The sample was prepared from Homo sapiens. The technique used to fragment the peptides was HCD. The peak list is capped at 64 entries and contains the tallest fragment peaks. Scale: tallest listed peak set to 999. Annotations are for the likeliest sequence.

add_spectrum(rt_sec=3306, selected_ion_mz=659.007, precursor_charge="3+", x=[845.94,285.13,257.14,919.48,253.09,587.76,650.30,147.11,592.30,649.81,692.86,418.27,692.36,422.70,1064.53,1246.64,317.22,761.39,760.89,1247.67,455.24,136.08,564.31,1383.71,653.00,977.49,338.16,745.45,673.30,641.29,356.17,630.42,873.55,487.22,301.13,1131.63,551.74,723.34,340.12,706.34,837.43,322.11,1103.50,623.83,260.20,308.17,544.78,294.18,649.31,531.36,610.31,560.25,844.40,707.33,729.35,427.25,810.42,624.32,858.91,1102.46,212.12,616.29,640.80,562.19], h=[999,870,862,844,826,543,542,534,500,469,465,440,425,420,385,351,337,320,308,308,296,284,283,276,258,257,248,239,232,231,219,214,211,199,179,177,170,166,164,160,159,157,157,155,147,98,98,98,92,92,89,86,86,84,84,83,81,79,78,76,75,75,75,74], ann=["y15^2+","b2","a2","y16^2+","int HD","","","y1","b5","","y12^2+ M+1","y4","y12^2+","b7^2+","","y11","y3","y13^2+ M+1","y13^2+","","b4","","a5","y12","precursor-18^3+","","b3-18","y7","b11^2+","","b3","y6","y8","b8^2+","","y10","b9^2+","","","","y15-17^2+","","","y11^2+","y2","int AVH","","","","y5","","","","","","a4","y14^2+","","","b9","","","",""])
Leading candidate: HFAVHHDEEKDVITGLK (confidence 99%)
Chemical formula: C88H135N25O27 | Monoisotopic mass: 1973.9959 Da | Intensity explained: 71% | Bonds covered: 16 of 16 | Protein match: NADPH oxidase 2 (CYBB, P04839) | Position in protein: 490-506 | Neutral mass: 1973.999 Da | Residues whose order the peaks leave open: none